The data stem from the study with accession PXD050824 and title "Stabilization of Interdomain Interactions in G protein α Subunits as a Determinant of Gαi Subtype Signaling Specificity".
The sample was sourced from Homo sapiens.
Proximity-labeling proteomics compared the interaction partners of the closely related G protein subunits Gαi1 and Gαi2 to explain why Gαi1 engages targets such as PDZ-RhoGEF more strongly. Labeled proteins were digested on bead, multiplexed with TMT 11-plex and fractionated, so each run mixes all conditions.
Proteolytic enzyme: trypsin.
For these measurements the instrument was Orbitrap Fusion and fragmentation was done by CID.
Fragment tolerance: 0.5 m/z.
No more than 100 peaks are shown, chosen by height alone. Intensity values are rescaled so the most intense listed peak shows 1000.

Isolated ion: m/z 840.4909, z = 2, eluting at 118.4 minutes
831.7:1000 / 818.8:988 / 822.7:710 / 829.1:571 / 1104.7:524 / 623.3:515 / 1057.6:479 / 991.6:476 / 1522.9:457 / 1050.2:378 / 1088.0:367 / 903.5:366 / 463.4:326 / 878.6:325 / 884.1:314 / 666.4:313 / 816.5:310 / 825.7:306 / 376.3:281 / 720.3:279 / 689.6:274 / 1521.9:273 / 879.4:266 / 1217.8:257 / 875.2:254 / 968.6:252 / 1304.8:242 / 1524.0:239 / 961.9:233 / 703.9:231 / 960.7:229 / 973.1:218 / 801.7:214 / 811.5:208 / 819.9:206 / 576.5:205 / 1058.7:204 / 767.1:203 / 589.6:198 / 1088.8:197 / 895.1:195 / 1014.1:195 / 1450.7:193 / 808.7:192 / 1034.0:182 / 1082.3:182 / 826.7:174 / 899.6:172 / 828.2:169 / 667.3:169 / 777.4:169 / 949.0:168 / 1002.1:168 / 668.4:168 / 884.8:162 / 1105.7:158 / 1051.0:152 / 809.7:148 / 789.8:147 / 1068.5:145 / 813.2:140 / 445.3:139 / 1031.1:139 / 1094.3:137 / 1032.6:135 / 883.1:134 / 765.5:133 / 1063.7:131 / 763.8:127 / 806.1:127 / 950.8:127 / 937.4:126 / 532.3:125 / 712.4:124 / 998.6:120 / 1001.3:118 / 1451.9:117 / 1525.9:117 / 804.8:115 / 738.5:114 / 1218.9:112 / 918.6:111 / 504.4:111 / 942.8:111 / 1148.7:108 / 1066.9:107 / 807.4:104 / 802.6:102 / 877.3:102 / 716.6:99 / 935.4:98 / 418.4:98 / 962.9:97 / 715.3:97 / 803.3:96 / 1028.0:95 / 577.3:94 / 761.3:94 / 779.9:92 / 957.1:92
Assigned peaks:
y_1 +K(tmt) 376.3
y_2 +S 463.4
y_3 +I 576.5
y_4 +L 689.6
y_6 +TL 903.5
y_7 +G 960.7
y_9 +GM 1148.7
b_3 +(tmt)-GTG 445.3
b_4 +S 532.3
b_5 +G 589.6
b_6 +M 720.3
b_7 +G 777.4
b_8 +T 878.6
b_9 +L 991.6
b_10 +L 1104.7
b_12 +IS 1304.8
a_4 504.4
b_11 or y_10-H2O 1217.8
p-H2O^2 831.7
y_3+i 577.3
b_10+i 1105.7
Match: (tmt)-GTGSGMGTLLISK(tmt)
Certainty: 50%
Next best: (tmt)-GTGSGMGTLLLSK(tmt) 50%
Mass alone cannot separate the I and L versions.
Precursor neutral mass: 1678.967 Da